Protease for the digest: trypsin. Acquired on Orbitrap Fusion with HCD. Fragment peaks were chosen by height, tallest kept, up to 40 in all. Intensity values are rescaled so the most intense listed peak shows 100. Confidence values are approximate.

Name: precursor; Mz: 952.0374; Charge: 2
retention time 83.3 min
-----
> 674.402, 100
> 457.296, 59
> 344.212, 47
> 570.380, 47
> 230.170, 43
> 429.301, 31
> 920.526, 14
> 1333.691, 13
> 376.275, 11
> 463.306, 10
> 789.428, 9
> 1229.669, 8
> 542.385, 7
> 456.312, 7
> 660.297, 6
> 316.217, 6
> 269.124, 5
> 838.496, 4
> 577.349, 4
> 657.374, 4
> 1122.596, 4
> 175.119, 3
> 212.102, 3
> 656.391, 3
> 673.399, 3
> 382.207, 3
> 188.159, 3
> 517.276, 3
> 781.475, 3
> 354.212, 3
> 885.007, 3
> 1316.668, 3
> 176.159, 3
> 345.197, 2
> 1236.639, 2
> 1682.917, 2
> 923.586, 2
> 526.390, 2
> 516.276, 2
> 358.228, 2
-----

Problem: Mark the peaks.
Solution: y1 +K(+229.16) 376.275, y2 +S 463.306, y3 +N 577.349, y4 +P 674.402, y5 +D 789.428, y8 +GLY 1122.596, y9 +N 1236.639, y10 +P 1333.691, b1 +(+229.16)-N 344.212, b2 +I 457.296, b3 +L 570.380, b5 +PN 781.475, b6 +G 838.496, b9 +LYD 1229.669, y4-H2O 656.391, y4-NH3 657.374, y10-NH3 1316.668, a1 316.217, a2 429.301, a3 542.385, int. PN 212.102, int. PNG 269.124, int. LPNG 382.207, int. PNGLYD 660.297, intact tag 230.170

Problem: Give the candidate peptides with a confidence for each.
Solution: (+229.16)-NILPNGLYDPNSK(+229.16) 0.99

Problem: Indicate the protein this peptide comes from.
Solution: Importin-9 (Ipo9, Q9VGP4), residues 106 to 118.